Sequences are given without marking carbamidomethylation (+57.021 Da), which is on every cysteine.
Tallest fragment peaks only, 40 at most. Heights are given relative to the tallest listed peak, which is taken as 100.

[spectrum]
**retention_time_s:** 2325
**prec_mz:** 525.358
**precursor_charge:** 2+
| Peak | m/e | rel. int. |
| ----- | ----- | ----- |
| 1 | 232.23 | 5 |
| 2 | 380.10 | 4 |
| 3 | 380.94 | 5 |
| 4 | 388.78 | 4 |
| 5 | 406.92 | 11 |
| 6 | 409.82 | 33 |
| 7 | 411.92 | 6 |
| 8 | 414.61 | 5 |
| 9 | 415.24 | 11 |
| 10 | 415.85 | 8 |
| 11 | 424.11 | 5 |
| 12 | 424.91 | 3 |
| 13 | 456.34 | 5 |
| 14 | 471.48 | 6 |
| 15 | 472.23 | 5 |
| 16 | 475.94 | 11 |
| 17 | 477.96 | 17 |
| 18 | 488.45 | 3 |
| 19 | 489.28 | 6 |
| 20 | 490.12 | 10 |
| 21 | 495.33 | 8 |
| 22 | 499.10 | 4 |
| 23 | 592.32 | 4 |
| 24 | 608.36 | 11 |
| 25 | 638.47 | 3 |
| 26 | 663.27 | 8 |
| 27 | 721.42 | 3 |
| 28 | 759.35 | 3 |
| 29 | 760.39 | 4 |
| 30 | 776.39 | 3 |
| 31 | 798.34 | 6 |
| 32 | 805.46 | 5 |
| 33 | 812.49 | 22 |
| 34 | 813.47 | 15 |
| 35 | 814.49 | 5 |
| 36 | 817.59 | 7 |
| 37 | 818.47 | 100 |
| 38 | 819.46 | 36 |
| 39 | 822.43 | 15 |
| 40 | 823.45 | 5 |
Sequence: VK[Label:2H(4)]PLLQVSR[Label:13C(6)]
How sure: 0.99
Molecular formula: C41[13C]6H82[2H]4N14O12 | Theoretical neutral mass: 1048.7002 Da | Intensity explained: 48% | Bond coverage: 5 of 8 | From protein: Myosin-9 (MYH9, P35579) | Taxon: Homo sapiens | Precursor neutral mass: 1048.701 Da | Residues the ladder does not order: Q6-R9
Annotation:
  232.23 b2+
  409.82 y7++
  475.94 y8++
  495.33 y4+
  608.36 y5+
  721.42 y6+
  818.47 y7+
  819.46 y7+ M+1

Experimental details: The sample analysed here came from Homo sapiens. The sample: strain: RPE-1; material: cell lysate; extract: GFP nanotrap immunoprecipitation; silac channels: GFP (light), GFP-SNX3 (medium), GFP-SNX12 (heavy). The digestion used trypsin. For these measurements the instrument was LTQ Orbitrap Velos and fragmentation was done by CID. Fragment tolerance: 0.5 m/z.